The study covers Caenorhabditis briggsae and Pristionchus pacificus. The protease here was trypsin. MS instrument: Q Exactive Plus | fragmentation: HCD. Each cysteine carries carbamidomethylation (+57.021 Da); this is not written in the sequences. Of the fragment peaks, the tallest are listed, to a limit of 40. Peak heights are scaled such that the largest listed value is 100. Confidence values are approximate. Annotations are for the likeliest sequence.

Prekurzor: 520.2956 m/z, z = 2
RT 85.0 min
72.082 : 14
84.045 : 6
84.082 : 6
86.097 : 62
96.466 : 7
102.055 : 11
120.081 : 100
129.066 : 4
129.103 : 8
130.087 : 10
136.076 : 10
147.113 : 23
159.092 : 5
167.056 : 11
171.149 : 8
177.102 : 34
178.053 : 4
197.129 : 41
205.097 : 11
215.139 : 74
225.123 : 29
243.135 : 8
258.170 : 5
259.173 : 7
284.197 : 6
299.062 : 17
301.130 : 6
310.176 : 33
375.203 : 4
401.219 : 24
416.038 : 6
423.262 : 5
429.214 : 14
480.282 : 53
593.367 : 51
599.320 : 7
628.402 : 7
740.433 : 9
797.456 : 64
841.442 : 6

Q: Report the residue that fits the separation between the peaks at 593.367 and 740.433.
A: A difference of 147.066 is observed; it matches phenylalanine (F), residue mass 147.068.

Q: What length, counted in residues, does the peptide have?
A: Residue count: 9.

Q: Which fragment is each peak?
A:
84.045 imm. E-H2O
84.082 imm. K-NH3
86.097 imm. L/I
102.055 a1
120.081 imm. F
129.103 y1-H2O
130.087 y1-NH3
136.076 imm. Y
147.113 y1
177.102 int(GF-CO)
205.097 int(GF)
215.139 a2
225.123 b2-H2O
243.135 b2
284.197 int(LGL)
310.176 y2
375.203 int(GFLG)
423.262 y3
429.214 b4-H2O
480.282 y4
593.367 y5
599.320 b6-H2O
740.433 y6
797.456 y7

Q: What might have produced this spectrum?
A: ELGFLGLYK
Posterior probability: 0.99

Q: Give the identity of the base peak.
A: Peak m/z 120.081 -> imm. F: the immonium ion of phenylalanine.

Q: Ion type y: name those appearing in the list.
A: y1, y2, y3, y4, y5, y6 and y7.

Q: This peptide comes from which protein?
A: EF-hand domain-containing protein (L3Y34_000003, A0AAE9D841, Caenorhabditis briggsae), residues 532 to 540; it is shared, with other genes numbering 3.

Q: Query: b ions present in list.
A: b2.